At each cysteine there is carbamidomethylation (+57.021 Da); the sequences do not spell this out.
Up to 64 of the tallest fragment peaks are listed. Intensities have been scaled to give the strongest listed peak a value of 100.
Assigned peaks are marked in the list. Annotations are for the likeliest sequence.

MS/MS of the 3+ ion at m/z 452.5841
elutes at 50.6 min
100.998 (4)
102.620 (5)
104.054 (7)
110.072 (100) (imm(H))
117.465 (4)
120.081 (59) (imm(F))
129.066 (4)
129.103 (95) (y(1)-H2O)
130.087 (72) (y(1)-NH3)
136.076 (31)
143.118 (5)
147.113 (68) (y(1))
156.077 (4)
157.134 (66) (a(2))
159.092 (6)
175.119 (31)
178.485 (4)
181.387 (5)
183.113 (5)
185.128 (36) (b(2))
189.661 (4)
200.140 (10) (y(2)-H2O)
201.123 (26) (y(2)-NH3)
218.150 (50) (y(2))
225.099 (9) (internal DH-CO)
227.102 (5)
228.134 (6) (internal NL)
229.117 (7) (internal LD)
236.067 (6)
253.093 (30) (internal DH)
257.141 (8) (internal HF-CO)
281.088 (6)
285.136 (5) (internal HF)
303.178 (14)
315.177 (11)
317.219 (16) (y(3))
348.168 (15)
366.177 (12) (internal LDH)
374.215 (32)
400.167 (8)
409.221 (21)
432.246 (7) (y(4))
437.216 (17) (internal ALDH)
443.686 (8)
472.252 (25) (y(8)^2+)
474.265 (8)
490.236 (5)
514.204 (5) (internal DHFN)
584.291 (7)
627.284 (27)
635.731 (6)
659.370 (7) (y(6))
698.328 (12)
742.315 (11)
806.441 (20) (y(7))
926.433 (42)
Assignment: IALDHFNLDVAK (confidence 99%)
Modifications: none | Chemical formula: C62H98N16O18 | Measured neutral mass: 1354.730 Da

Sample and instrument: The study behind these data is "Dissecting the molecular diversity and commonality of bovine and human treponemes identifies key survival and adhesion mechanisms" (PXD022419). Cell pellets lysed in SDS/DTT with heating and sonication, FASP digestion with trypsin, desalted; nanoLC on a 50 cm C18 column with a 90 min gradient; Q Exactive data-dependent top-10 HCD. Sample details: material: cell pellet. The proteins were cleaved with trypsin. Measured on Q Exactive.